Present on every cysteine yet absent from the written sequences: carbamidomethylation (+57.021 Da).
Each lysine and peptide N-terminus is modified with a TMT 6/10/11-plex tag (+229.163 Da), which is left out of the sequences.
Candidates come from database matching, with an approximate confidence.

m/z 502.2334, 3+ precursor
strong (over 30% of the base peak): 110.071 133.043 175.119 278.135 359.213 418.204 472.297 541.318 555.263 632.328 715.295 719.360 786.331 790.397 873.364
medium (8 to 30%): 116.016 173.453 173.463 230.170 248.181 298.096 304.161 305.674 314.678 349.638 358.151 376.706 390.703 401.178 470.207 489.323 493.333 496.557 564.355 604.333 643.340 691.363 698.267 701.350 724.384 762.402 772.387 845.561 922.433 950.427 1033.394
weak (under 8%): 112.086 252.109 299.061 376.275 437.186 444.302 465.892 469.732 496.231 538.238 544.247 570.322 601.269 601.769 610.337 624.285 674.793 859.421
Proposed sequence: ELCSACHNER - 99%
Chemical formula: C56[13C]4H98N19[15N]O21S2
Monoisotopic mass: 1503.6761 Da
Matched intensity: 77%
Bond coverage: 9 of 9
Measured neutral mass: 1503.678 Da
Order not shown by the fragments: none
Ions assigned: H immonium 110.071, R-NH3 immonium 112.086, C(cam) immonium 133.043, y(1) 175.119, cleaved tag 230.170, int. HN 252.109, y(4)^2 278.135, int. CH 298.096, y(2) 304.161, y(5)-NH3^2 349.638, y(5)^2 358.151, b(1) 359.213, y(3)-NH3 401.178, y(3) 418.204, y(7)^2 437.186, a(2) 444.302, b(2) 472.297, parent-H2O^3 496.231, parent-NH3^3 496.557, y(4)-NH3 538.238, b(7)^2 544.247, y(4) 555.263, b(8)^2 601.269, b(8)^2 isotope 601.769, a(3) 604.333, b(3) 632.328, a(4) 691.363, y(5)-NH3 698.267, b(4)-H2O 701.350, y(5) 715.295, b(4) 719.360, a(5) 762.402, b(5)-H2O 772.387, y(6) 786.331, b(5) 790.397, y(7) 873.364, a(6) 922.433, b(6) 950.427, y(8) 1033.394

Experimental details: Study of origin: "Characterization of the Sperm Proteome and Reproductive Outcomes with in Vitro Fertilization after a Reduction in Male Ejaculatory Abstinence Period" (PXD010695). Species sampled: Homo sapiens. Recorded for this sample: material: sperm from semen; clinical group: normal. The protease used was trypsin. Recorded with HCD fragmentation (instrument: Orbitrap Fusion).